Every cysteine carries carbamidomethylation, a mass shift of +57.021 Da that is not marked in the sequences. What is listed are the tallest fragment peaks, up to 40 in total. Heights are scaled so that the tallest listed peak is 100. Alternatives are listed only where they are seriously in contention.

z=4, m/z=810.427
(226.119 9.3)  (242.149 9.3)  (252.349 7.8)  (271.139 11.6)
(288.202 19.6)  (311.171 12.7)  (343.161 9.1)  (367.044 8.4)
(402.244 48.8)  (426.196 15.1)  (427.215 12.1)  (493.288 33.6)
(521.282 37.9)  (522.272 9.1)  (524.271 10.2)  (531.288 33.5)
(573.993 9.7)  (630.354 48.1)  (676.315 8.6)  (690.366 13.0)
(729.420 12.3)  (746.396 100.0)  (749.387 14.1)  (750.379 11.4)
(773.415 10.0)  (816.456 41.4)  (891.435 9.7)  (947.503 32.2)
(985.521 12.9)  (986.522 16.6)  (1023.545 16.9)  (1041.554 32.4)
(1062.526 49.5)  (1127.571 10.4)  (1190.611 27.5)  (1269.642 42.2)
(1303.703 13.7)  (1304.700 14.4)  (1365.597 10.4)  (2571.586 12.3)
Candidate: LAQAHPAGPPTLDPVNDLQLKDMSVVEGGLR, 90%
Modified residues: none
Elemental formula: C141H232N40O45S
Theoretical neutral mass: 3237.6816 Da
Explained intensity: 82%
Protein: Superkiller complex protein 2 (SKIC2, Q15477)
Measured neutral mass: 3237.679 Da
Residues whose order the peaks leave open: L1-H5, P6-G8, P9-T11, L12-D13, P14-Q19, L30-R31
Ion assignments: 226.12 = internal PAG | 242.15 = internal LQ | 271.14 = internal AQA | 288.20 = y2 | 311.17 = internal PVN | 343.16 = internal NDL | 402.24 = y4 | 426.20 = internal DPVN | 427.22 = internal PTLD | 493.29 = a5 | 521.28 = b5 | 524.27 = internal PPTLD | 531.29 = y5 | 630.35 = y6 | 729.42 = y7 | 746.40 = b8 | 816.46 = y8 | 947.50 = y9 | 985.52 = y18^2 | 1023.55 = b11-H2O | 1041.55 = b11 | 1062.53 = y10 | 1190.61 = y11 | 1269.64 = b13 | 1303.70 = y12 | 1304.70 = y12 M+1

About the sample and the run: organism=Homo sapiens. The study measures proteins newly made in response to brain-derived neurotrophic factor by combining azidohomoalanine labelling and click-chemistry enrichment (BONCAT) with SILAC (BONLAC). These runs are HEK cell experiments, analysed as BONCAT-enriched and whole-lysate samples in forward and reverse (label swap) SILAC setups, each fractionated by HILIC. Experimental condition: material: cultured cells; fraction: HILIC fraction 12. The protease here was trypsin. For these spectra the fragmentation method was HCD.